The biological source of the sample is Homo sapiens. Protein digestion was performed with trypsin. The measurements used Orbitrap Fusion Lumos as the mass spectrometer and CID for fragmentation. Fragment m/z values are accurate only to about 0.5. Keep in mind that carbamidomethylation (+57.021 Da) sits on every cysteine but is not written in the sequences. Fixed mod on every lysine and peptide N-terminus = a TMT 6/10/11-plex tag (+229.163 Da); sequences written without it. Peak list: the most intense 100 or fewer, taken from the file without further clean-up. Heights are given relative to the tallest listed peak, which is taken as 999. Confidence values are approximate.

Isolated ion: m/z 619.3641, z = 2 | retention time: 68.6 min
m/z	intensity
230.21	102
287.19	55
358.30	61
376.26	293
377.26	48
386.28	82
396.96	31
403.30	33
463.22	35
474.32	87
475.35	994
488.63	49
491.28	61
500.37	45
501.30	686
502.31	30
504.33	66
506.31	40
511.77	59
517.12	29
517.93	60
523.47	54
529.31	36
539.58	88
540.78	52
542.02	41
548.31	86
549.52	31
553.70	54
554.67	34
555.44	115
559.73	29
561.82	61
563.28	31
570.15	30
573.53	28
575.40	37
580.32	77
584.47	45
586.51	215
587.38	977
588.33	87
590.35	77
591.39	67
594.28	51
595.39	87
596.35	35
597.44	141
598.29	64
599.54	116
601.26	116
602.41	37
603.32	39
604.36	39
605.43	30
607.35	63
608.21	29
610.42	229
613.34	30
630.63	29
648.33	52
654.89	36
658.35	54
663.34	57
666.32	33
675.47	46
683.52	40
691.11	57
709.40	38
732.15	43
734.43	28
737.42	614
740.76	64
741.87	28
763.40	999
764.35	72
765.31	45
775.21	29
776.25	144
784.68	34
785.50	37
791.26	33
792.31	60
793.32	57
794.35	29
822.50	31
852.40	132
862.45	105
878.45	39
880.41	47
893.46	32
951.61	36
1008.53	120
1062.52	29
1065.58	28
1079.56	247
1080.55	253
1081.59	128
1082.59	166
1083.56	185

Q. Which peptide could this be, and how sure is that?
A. GVDFDVK
Confidence: near certain, 99%

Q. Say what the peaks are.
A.
287.19	b1
376.26	y1
377.26	y1 M+1
386.28	b2
475.35	y2
501.30	b3
502.31	b3 M+1
590.35	y3
610.42	p-H2O++
648.33	b4
737.42	y4
763.40	b5
764.35	b5 M+1
852.40	y5
862.45	b6
951.61	y6

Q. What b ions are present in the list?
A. b1, b2, b3, b4, b5 and b6.

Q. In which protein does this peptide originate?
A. Peregrin (BRPF1, P55201), residues 2 to 8.

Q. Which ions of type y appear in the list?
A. y1, y2, y3, y4, y5 and y6.

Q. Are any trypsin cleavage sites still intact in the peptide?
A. Count: 0.